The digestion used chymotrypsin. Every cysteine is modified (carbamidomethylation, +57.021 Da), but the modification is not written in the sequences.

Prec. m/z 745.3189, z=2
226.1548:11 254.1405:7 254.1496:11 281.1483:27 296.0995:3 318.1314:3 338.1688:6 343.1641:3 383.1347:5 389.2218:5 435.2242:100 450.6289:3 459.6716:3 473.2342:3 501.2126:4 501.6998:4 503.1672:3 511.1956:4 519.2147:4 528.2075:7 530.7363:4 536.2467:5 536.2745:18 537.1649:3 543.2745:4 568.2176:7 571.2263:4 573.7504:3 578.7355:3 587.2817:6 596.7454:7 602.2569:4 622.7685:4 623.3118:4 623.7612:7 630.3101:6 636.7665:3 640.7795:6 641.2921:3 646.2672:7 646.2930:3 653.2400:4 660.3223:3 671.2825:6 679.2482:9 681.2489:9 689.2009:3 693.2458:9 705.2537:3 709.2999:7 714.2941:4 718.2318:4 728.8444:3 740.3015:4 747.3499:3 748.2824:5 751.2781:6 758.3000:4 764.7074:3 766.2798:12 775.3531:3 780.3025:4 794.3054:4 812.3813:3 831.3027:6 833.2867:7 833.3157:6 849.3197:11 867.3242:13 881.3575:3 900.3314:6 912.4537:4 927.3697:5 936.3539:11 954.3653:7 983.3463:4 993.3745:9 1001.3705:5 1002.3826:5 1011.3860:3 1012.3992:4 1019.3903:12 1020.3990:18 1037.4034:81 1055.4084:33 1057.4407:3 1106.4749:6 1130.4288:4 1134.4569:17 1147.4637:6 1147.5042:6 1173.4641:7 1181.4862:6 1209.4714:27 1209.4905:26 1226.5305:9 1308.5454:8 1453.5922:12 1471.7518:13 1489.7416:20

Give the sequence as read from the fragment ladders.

The precursor has m/z 745.3189 and charge 2+, which gives a neutral mass of 1488.623 Da.

y ions in order from the C-terminus, measured from water plus a proton (19.018):
y2 281.1483: +262.1305 = possibly V + Y
y3 338.1688: +57.0205 = G
y4 435.2242: +97.0554 = P
y5 536.2745: +101.0503 = T
y6 623.3118: +87.0373 = S
Final y -> MH+: 866.32 = residues not identified by this step

Series: b; read from: N-terminus; start: a proton (1.007):
b 519.2147: +518.2074 = residues not identified by this step
b 679.2482: +160.0335 = C(+57.02)
b 766.2798: +87.0316 = S
b 867.3242: +101.0444 = T
b 954.3653: +87.0411 = S
b 1055.4084: +101.0431 = T
b 1209.4905: +154.0821 = possibly G + P
b 1308.5454: +99.0549 = V
From the end of the b ladder to the whole peptide (MH+, less water): 163.07 = Y

What the steps support is [gap 518.2074]CSTSTPGVY; they leave the rest open.

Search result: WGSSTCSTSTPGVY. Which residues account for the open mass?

518.2074 = WGSST (calculated 518.213)
Whole peptide: calculated 1488.619 Da, measured 1488.623.

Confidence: 99%
Fragment matches:
281.1483 y2
338.1688 y3
435.2242 y4
536.2745 y5
623.3118 y6
519.2147 b5
679.2482 b6
766.2798 b7
867.3242 b8
954.3653 b9
1055.4084 b10
1209.4905 b12
1308.5454 b13
501.2126 b5-18
748.2824 b7-18
849.3197 b8-18
936.3539 b9-18
1037.4034 b10-18
1134.4569 b11-18
1181.4862 a12
254.1496 int(PGV)